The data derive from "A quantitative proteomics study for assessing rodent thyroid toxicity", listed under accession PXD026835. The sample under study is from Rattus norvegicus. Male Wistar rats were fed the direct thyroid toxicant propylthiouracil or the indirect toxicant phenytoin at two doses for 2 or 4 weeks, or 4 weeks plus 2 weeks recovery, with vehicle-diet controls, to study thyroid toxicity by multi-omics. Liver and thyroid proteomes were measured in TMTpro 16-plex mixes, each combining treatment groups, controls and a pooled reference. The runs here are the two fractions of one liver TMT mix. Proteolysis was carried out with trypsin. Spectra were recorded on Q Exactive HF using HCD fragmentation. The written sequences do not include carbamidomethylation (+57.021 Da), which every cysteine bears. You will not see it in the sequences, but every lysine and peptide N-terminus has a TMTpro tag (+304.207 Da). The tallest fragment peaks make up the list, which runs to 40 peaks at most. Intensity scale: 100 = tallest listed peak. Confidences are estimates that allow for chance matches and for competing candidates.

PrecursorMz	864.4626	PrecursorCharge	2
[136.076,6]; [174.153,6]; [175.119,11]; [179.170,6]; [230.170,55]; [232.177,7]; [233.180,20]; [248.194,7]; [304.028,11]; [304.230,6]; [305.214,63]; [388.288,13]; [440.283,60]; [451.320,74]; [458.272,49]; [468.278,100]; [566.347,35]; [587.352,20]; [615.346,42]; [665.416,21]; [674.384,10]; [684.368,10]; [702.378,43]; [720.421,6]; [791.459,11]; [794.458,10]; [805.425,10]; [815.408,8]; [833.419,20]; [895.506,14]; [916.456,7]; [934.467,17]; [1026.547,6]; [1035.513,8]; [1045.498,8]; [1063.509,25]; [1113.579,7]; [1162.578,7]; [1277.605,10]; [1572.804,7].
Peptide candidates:
  YFSMTEVDK, 99%
Modifications: only the fixed ones
Chemical formula: C66[13C]14H124N12[15N]4O23S
Monoisotopic mass: 1726.9097 Da
Precursor mass error: +0.5 ppm
Backbone bonds with an ion: 8 of 8
Protein: Arginase-1 (Arg1, P07824)
Residues: 197-205
Measured neutral mass: 1726.911 Da
Order taken from the database: none
Peak identities:
[136.076,6] <Y immonium>; [174.153,6] <unassigned>; [175.119,11] <unassigned>; [179.170,6] <unassigned>; [230.170,55] <unassigned>; [232.177,7] <unassigned>; [233.180,20] <unassigned>; [248.194,7] <unassigned>; [304.028,11] <unassigned>; [304.230,6] <unassigned>; [305.214,63] <whole tag>; [388.288,13] <unassigned>; [440.283,60] <a1>; [451.320,74] <y1>; [458.272,49] <unassigned>; [468.278,100] <b1>; [566.347,35] <y2>; [587.352,20] <a2>; [615.346,42] <b2>; [665.416,21] <y3>; [674.384,10] <a3>; [684.368,10] <b3-H2O>; [702.378,43] <b3>; [720.421,6] <unassigned>; [791.459,11] <unassigned>; [794.458,10] <y4>; [805.425,10] <a4>; [815.408,8] <b4-H2O>; [833.419,20] <b4>; [895.506,14] <y5>; [916.456,7] <b5-H2O>; [934.467,17] <b5>; [1026.547,6] <y6>; [1035.513,8] <a6>; [1045.498,8] <b6-H2O>; [1063.509,25] <b6>; [1113.579,7] <y7>; [1162.578,7] <b7>; [1277.605,10] <b8>; [1572.804,7] <unassigned>.